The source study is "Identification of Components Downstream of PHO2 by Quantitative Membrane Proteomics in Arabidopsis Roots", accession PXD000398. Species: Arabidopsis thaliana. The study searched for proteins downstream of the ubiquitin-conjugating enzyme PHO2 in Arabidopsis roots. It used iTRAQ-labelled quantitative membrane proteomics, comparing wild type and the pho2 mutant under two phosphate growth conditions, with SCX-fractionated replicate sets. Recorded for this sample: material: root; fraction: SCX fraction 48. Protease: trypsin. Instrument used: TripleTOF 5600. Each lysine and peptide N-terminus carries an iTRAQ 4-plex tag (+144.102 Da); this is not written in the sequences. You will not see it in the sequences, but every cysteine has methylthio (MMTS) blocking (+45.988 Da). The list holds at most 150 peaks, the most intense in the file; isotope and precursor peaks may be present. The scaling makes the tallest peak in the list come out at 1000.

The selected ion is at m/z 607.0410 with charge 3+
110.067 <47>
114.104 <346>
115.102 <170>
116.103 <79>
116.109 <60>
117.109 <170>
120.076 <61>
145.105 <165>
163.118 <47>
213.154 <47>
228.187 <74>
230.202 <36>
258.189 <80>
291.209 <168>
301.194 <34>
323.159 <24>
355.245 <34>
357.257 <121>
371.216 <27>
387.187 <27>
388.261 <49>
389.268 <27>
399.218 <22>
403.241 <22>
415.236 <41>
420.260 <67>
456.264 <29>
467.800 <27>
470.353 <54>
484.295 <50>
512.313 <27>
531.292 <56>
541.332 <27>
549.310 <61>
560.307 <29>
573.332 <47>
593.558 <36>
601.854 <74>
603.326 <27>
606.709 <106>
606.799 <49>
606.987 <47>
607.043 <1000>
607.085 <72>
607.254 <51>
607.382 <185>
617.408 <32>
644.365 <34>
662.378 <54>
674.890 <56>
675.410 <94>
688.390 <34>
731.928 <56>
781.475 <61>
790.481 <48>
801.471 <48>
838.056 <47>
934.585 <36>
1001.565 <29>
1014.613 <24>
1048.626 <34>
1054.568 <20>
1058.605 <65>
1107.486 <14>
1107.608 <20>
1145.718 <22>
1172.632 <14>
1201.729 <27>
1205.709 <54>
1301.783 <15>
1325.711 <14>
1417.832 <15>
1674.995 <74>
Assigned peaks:
y2 +EK: 420.260
y3 +E: 549.310
y4 +L: 662.378
y5 +K: 934.585
y5 2+: 467.800
y6 +N: 1048.626
y7 2+ +P: 573.332
y8 2+ +G: 601.854
y10 2+ +IF: 731.928
y11 2+ +V: 781.475
b1 +I: 258.189
b2 +V: 357.257
b3 +I: 470.353
b4 +F: 617.408
y3-H2O: 531.292
y4-H2O: 644.365
a1: 230.202
precursor 3+: 607.043
int. IFGP: 415.236
tag reporter: 114.104
tag reporter: 115.102
tag reporter: 116.103
tag reporter: 116.109
tag reporter: 117.109
precursor 3+ 13C: 607.382
Proposed peptide: IVIFGPNKLEEK
Est. probability: 99%
Explained intensity: 58% | Cleavages seen: 10 of 11 | Protein: ATPase 1, plasma membrane-type (AHA1, P20649) | Protein positions: 42-53 | Protein's organism: Arabidopsis thaliana | Observed mass: 1818.101 Da | Stretches of unproven order: E11-K12